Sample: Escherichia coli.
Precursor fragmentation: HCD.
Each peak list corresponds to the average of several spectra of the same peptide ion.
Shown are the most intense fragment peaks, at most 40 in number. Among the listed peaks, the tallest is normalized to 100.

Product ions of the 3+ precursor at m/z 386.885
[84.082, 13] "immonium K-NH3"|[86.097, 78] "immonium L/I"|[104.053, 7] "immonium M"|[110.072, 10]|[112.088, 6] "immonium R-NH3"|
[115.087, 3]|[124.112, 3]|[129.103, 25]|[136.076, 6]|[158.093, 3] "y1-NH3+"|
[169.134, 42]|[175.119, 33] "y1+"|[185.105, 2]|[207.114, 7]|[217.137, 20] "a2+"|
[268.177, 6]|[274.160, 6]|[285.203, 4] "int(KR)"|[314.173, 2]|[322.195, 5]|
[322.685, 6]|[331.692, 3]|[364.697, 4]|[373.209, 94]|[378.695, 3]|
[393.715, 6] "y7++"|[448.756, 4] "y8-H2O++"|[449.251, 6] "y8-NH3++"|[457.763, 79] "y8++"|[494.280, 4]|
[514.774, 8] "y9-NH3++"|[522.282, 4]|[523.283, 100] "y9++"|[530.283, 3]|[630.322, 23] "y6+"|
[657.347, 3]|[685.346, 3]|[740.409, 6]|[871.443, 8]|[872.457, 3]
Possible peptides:
1. LMKRPGSVDR: 99%
Modified residues: none
Elemental formula: C48H87N17O14S
Monoisotopic mass: 1157.6339 Da
Intensity explained: 60%